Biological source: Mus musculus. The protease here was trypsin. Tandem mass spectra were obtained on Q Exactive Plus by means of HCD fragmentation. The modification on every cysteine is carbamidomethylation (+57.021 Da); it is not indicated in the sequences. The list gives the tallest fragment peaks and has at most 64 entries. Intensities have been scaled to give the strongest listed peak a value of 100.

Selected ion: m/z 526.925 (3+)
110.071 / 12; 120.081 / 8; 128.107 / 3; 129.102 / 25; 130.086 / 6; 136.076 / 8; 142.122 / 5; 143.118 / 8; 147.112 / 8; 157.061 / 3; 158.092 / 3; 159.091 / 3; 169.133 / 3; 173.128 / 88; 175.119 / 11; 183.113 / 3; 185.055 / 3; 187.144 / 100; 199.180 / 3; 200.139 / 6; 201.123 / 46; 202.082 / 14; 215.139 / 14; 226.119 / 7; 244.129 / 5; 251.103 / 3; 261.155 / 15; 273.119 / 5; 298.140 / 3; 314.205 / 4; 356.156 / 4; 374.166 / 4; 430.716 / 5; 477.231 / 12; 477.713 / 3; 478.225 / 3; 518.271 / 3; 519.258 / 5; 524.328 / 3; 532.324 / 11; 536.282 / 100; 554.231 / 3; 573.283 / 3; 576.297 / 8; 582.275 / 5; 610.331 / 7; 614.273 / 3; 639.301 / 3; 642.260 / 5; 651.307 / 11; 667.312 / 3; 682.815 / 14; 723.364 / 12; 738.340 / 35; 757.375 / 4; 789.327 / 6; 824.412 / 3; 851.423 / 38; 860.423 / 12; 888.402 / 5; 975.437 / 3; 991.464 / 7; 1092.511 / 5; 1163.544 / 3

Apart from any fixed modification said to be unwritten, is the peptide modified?
No, none to report.

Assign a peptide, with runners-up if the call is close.
TLSNATMHFVSENK [firm, 99%]

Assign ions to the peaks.
110.071  immonium H
120.081  immonium F
129.102  y1-H2O
130.086  y1-NH3
147.112  y1
187.144  a2
215.139  b2
244.129  y2-NH3
261.155  y2
273.119  SNA internal
374.166  SNAT internal
430.716  y7++
477.231  y4
576.297  y5
582.275  y10++
639.301  y11++
682.815  y12++
723.364  y6
860.423  y7
991.464  y8
1092.511  y9
1163.544  y10
Apparently also in the isolation window: SLLSDPTYR, 2+, precursor 526.27. Ions: y1 175.119, b2 201.123, b3 314.205, y4 536.282, y5 651.307, y6 738.340, y7 851.423